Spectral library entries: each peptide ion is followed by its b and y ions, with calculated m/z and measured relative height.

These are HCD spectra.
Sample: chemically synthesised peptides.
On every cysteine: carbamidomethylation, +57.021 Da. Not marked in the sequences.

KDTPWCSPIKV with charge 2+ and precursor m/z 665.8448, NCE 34
```text
118.086;33 [y1]
244.129;313 [b2]
246.181;1000 [y2]
314.658;100 [b5++]
345.177;398 [b3]
352.194;27 [y6++]
359.265;51 [y3]
394.673;35 [b6++]
438.189;31 [b7++]
442.230;26 [b4]
456.318;313 [y4]
486.716;39 [b8++]
493.760;77 [y8++]
543.350;209 [y5]
544.284;48 [y9++]
607.305;38 [b10++]
628.309;61 [b5]
703.381;178 [y6]
788.340;102 [b6]
875.372;366 [b7]
889.460;161 [y7]
972.424;84 [b8]
986.513;706 [y8]
1085.508;488 [b9]
1087.560;215 [y9]
1202.587;225 [y10]
1213.603;20 [b10]
```

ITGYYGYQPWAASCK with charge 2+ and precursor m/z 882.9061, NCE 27
```text
147.113;23 [y1]
215.139;173 [b2]
272.160;75 [b3]
307.143;61 [y2]
394.175;195 [y3]
435.224;128 [b4]
465.213;176 [y4]
536.250;160 [y5]
598.287;79 [b5]
655.309;48 [b6]
665.798;72 [y11++]
722.329;47 [y6]
747.330;36 [y12++]
775.840;34 [y13++]
818.372;58 [b7]
819.382;1000 [y7]
826.364;60 [y14++]
946.430;123 [b8]
947.440;254 [y8]
1110.504;155 [y9]
1167.525;630 [y10]
1229.563;15 [b10]
1300.600;18 [b11]
1330.589;376 [y11]
1371.637;15 [b12]
1493.652;17 [y12]
1550.673;82 [y13]
1651.721;9 [y14]
```

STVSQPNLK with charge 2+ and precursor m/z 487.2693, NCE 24
```text
147.113;37 [y1]
189.087;383 [b2]
260.197;7 [y2]
288.155;63 [b3]
300.179;12 [y5++]
343.695;12 [y6++]
374.240;11 [y3]
375.187;56 [b4]
393.229;234 [y7++]
443.753;36 [y8++]
471.293;405 [y4]
503.246;29 [b5]
599.351;114 [y5]
686.383;1000 [y6]
785.452;694 [y7]
827.426;11 [b8]
```

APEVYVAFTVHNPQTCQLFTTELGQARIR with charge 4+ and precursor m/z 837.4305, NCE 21
```text
169.097;248 [b2]
175.119;27 [y1]
215.138;26 [y5+++]
298.140;400 [b3]
397.208;520 [b4]
560.271;236 [b5]
607.814;61 [b11++]
659.340;233 [b6]
664.835;204 [b12++]
673.686;113 [y17+++]
702.902;39 [y12++]
711.701;33 [y18+++]
730.377;119 [b7]
757.387;144 [y19+++]
777.391;50 [b14++]
790.410;114 [y20+++]
824.092;187 [y21+++]
846.946;48 [y14++]
873.115;284 [y22+++]
877.445;58 [b8]
896.794;608 [y23+++]
897.470;1000 [y15++]
929.817;481 [y24+++]
961.499;65 [y16++]
978.493;121 [b9]
984.171;959 [y25+++]
1010.026;505 [y17++]
1017.194;314 [y26+++]
1060.208;362 [y27+++]
1067.047;146 [y18++]
1077.562;27 [b10]
1092.559;54 [y28+++]
1135.577;134 [y19++]
```

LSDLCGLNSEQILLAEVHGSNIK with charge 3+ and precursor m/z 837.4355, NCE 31
```text
147.113;174 [y1]
201.123;346 [b2]
260.197;81 [y2]
316.150;1000 [b3]
328.180;40 [y6++]
374.240;49 [y3]
429.234;153 [b4]
461.272;43 [y4]
477.754;66 [y9++]
518.293;306 [y5]
534.296;87 [y10++]
589.265;55 [b5]
590.838;68 [y11++]
646.286;92 [b6]
655.352;404 [y6]
711.409;51 [y13++]
754.421;214 [y7]
759.371;66 [b7]
819.446;139 [y15++]
873.413;57 [b8]
876.468;194 [y16++]
883.463;270 [y8]
954.500;711 [y9]
961.521;286 [y18++]
1041.536;211 [y19++]
1067.584;459 [y10]
1180.668;314 [y11]
1217.547;86 [b11]
1293.753;87 [y12]
1421.811;88 [y13]
```

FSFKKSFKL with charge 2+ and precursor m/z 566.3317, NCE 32
```text
132.102;468 [y1]
235.108;323 [b2]
260.197;269 [y2]
363.203;83 [b6++]
375.747;68 [y6++]
382.176;50 [b3]
407.265;58 [y3]
449.281;260 [y7++]
492.797;465 [y8++]
494.297;128 [y4]
500.784;1000 [b8++]
622.392;387 [y5]
638.366;174 [b5]
725.398;176 [b6]
750.487;348 [y6]
872.466;213 [b7]
897.556;356 [y7]
```

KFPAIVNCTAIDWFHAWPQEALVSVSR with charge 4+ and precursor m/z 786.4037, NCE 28
```text
175.119;152 [y1]
262.151;86 [y2]
276.171;109 [b2]
361.219;145 [y3]
385.732;53 [b7++]
448.251;846 [y4]
516.271;36 [b9++]
543.301;326 [y10++]
547.320;1000 [y5]
551.789;51 [b10++]
557.345;198 [b5]
608.331;53 [b11++]
656.413;137 [b6]
660.404;544 [y6]
731.441;362 [y7]
740.389;101 [y13++]
758.884;48 [b13++]
770.456;75 [b7]
813.923;52 [y14++]
828.404;37 [b21+++]
832.419;34 [b14++]
860.484;348 [y8]
900.451;64 [y23+++]
900.948;83 [b15++]
906.963;81 [y15++]
930.487;85 [b8]
936.467;284 [b16++]
964.476;208 [y16++]
1021.018;232 [y17++]
1029.506;514 [b17++]
1031.534;106 [b9]
1056.537;155 [y18++]
1078.033;46 [b18++]
1085.595;326 [y10]
1102.571;133 [b10]
1107.061;58 [y19++]
1142.062;83 [b19++]
1206.583;96 [b20++]
1242.102;127 [b21++]
1298.644;36 [b22++]
1330.682;57 [b12]
1342.711;59 [y12]
```

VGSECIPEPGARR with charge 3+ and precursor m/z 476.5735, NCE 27
```text
157.097;72 [b2]
175.119;12 [y1]
244.129;24 [b3]
278.669;127 [y5++]
343.191;2 [y6++]
373.172;10 [b4]
391.717;299 [y7++]
448.259;107 [y8++]
459.279;3 [y4]
528.274;315 [y9++]
533.202;4 [b5]
556.331;62 [y5]
592.796;141 [y10++]
627.301;18 [b12++]
636.312;379 [y11++]
646.286;8 [b6]
664.822;1000 [y12++]
782.427;41 [y7]
```